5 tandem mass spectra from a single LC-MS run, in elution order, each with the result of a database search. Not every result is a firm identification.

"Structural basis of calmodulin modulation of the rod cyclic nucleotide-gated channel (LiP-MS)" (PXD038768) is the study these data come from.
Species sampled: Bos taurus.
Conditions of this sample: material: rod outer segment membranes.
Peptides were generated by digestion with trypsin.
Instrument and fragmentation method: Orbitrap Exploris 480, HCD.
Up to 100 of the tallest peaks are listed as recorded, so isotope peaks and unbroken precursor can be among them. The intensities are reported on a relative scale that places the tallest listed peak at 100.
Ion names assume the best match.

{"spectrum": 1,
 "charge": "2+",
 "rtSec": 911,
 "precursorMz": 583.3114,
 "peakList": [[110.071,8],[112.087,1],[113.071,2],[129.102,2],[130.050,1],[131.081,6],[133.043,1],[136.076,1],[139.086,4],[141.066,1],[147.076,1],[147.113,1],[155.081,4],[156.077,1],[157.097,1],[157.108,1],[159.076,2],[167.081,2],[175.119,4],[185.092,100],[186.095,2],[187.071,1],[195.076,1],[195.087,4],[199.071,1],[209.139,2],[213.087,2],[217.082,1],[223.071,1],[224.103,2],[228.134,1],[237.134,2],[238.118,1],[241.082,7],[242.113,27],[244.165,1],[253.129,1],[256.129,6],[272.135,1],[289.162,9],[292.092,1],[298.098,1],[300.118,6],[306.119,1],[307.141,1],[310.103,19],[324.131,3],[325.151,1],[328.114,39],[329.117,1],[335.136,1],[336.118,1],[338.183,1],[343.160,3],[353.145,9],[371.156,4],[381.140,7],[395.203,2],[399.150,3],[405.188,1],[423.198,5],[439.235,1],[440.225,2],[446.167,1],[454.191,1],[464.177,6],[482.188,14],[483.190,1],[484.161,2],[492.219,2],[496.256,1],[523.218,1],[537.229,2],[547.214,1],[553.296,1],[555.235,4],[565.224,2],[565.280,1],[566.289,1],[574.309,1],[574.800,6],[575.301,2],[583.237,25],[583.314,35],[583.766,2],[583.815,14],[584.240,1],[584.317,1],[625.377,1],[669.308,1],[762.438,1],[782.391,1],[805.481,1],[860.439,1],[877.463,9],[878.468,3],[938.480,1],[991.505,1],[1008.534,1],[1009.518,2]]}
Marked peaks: no ion series assigned
Matches: none found

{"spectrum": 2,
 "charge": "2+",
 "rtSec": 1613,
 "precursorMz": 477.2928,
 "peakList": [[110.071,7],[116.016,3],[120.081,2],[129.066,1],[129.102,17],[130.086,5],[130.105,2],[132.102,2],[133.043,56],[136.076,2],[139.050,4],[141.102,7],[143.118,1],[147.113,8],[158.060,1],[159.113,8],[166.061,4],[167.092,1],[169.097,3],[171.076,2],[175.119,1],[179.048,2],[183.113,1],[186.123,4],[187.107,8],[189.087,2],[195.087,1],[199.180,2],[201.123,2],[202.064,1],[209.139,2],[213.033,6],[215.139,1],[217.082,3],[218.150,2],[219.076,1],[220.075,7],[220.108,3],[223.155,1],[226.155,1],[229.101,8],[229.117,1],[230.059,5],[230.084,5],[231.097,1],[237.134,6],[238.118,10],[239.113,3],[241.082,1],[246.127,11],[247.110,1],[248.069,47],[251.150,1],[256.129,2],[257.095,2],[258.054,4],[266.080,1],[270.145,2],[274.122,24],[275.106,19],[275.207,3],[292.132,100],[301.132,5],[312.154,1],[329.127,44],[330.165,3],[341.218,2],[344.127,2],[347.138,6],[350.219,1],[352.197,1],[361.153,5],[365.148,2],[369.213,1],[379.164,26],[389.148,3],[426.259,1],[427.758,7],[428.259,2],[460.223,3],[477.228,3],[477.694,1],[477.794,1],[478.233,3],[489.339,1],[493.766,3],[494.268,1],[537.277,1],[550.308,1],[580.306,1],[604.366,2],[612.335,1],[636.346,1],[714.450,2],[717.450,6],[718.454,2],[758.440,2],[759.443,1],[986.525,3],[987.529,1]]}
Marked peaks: 147.11 y1, 275.21 y2, 489.34 y4, 604.37 y5, 717.45 y6, 427.76 y7^2+, 237.13 b2, 350.22 b3, 129.10 y1-H2O, 130.09 y1-NH3, 209.14 a2, 110.07 immonium H, 130.11 y1-H2O M+1, 428.26 y7^2+ M+1, 718.45 y6 M+1
Matches:
#1 VHLDTLKK (probable)
Molecular formula: C43H76N12O12; Protein's organism: Bos taurus

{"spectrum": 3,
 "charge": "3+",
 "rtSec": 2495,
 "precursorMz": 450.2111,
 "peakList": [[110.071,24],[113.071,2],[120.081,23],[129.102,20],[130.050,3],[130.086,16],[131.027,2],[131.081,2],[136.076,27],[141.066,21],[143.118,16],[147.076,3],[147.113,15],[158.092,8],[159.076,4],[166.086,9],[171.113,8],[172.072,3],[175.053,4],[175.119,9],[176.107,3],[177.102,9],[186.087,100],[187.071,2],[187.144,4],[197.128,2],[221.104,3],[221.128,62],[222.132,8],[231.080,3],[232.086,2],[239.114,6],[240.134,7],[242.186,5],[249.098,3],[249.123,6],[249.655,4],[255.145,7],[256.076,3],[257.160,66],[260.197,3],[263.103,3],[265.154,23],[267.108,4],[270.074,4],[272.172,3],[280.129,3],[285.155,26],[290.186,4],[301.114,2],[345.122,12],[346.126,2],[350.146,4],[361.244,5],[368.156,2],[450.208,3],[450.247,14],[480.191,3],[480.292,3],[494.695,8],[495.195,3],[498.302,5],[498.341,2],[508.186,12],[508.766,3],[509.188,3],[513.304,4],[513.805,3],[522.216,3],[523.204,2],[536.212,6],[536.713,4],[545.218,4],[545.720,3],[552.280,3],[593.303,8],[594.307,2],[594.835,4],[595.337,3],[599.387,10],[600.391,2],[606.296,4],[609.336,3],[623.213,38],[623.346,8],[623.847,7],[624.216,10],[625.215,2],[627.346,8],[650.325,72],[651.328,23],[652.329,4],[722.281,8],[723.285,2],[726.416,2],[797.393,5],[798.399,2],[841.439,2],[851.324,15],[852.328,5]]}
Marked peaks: 147.11 y1, 260.20 y2, 361.24 y3, 498.30 y4, 249.66 y4^2+, 627.35 y5, 726.42 y6, 841.44 y7, 231.08 b2, 345.12 b3, 508.19 b4, 623.21 b5, 722.28 b6, 851.32 b7, 494.70 b8^2+, 545.22 b9^2+, 129.10 y1-H2O, 130.09 y1-NH3, 242.19 y2-H2O, 480.29 y4-H2O, 609.34 y5-H2O, 536.21 b9-H2O^2+, 480.19 a4, 450.21 prec^3+, 350.15 EHT-H2O internal, 368.16 EHT internal, 110.07 immonium H, 136.08 immonium Y, 346.13 b3 M+1, 495.20 b8^2+ M+1, 509.19 b4 M+1, 536.71 b9-H2O^2+ M+1, 545.72 b9^2+ M+1, 624.22 b5 M+1, 625.22 b5 M+2, 723.29 b6 M+1, 852.33 b7 M+1
Matches:
#1 M[Oxidation]T[Dehydrated]NYDVEHTIK (probable)
Molecular formula: C58H89N15O20S; Protein's organism: Bos taurus

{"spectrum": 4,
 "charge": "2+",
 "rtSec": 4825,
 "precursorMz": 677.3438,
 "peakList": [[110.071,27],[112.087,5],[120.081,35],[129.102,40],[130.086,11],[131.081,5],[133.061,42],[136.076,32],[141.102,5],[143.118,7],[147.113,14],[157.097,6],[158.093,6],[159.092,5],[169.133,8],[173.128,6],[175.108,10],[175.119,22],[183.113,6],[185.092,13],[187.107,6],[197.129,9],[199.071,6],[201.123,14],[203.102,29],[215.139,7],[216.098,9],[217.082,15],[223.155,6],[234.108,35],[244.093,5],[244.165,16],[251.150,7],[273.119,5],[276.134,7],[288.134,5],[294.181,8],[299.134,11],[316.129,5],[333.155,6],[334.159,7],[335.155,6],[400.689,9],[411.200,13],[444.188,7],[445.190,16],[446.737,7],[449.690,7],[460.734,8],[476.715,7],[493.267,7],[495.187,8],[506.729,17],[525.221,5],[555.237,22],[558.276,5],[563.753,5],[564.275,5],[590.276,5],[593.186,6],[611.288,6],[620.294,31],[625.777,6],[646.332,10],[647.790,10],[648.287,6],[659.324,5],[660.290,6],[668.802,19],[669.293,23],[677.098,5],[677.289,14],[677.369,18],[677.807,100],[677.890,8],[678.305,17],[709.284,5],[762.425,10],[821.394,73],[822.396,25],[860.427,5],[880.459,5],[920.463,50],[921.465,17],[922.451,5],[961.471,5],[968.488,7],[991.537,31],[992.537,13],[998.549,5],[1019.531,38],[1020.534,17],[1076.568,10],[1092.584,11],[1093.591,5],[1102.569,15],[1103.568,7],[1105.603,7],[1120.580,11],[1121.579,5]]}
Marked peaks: 133.06 y1, 234.11 y2, 335.16 y3, 821.39 b7, 411.20 b7^2+, 920.46 b8, 460.73 b8^2+, 1019.53 b9, 1120.58 b10, 216.10 y2-H2O, 217.08 y2-NH3, 1102.57 b10-H2O, 991.54 a9, 1092.58 a10, 112.09 immonium R-NH3, 120.08 immonium F, 822.40 b7 M+1, 921.47 b8 M+1, 992.54 a9 M+1, 1020.53 b9 M+1, 1093.59 a10 M+1, 1103.57 b10-H2O M+1, 1121.58 b10 M+1
Matches:
#1 FRGPFTDVVTTN (confident)
Molecular formula: C61H92N16O19

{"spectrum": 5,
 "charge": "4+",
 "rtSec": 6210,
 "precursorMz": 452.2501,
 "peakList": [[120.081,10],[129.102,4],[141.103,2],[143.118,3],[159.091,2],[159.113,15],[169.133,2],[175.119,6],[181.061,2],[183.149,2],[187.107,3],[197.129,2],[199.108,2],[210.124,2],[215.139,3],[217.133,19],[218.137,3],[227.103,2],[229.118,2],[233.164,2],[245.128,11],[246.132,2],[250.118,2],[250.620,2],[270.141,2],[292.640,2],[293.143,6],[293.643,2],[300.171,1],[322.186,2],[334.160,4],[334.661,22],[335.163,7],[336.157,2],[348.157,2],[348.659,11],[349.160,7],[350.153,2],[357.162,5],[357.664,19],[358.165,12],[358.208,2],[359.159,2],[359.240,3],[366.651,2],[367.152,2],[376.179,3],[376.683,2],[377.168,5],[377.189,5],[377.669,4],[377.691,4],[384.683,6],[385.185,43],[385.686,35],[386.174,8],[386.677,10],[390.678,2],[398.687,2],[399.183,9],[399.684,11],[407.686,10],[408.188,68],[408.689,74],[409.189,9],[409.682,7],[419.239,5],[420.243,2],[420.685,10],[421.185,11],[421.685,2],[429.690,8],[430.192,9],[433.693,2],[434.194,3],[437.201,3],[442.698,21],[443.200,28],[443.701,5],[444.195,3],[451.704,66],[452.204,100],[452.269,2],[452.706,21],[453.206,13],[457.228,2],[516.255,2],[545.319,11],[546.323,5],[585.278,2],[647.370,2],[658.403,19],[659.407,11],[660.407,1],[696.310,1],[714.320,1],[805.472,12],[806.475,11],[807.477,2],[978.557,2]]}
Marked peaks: 647.37 y5, 978.56 y8, 187.11 b2, 129.10 y1-H2O, 545.32 y9-NH3^2+, 159.11 a2, 120.08 immonium F, 159.09 immonium W
Matches:
#1 SVPETWKAFLESVK[Carbamidomethyl]K (possible)